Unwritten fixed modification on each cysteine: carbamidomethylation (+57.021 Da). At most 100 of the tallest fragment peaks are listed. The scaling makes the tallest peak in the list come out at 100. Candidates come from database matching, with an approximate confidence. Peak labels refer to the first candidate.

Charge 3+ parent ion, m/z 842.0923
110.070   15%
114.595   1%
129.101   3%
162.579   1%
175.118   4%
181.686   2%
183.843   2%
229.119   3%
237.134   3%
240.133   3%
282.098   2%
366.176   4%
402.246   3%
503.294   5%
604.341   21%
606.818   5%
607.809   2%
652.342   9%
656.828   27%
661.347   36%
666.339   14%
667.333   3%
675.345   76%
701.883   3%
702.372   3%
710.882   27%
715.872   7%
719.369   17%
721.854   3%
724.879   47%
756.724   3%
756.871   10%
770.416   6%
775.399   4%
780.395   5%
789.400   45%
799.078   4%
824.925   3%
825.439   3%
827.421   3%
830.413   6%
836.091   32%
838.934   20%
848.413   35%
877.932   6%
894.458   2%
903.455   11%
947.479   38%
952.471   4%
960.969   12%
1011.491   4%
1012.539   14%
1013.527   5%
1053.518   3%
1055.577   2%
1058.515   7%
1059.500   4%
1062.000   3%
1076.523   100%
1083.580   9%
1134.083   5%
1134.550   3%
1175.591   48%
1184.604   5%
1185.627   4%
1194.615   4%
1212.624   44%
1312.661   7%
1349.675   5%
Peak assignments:
1076.523,y9
675.345,b11^2
1175.591,y10
724.879,b12^2
789.400,b13^2
1212.624,b10
947.479,y8
848.413,y7
836.091,precursor-H2O^3
656.828,y11^2
604.341,y5
838.934,b14^2
719.369,y6
110.070,imm H
666.339,b11-H2O^2
1012.539,b8
960.969,b16^2
903.455,b15^2
756.871,y13^2
1083.580,b9
1312.661,y11
1058.515,y9-H2O
715.872,b12-H2O^2
770.416,b6
877.932,y15^2
606.818,b10^2
503.294,y4
1349.675,b11
780.395,b13-H2O^2
175.118,y1
1194.615,b10-H2O
1011.491,b17^2
1059.500,y9-NH3
799.078,y20^3
366.176,EHV internal
240.133,b2-H2O
229.119,DL internal
402.246,y3
237.134,HV internal
894.458,b15-H2O^2
Top hit: EKLQRDLEAEHVEVEDTTLNR (confident)
Modified residues: none
Molecular formula: C105H174N32O40
Calculated mass: 2523.2565 Da
Bonds covered: 14 of 20
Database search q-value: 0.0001
From protein: BolA-like protein 2 (BOLA2, Q9H3K6)
Residues: 10-30
Protein's organism: Homo sapiens
Observed mass: 2523.255 Da

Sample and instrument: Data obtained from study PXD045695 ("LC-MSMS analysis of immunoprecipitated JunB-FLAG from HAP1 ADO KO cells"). Sample source (organism): Homo sapiens. Recorded for this sample: strain: HAP1; material: cells; genotype: ADO knockout, transfected with JUNB-FLAG plasmid; health: chronic myelogenous leukemia derived cell line; treatment: non-targeting control siRNA; dose: 25 nM siRNA; medium: IMDM; extract: JUNB-FLAG immunoprecipitation (Flag-Trap), Arg-C digest. Fragmentation by HCD; spectra measured on Orbitrap Eclipse.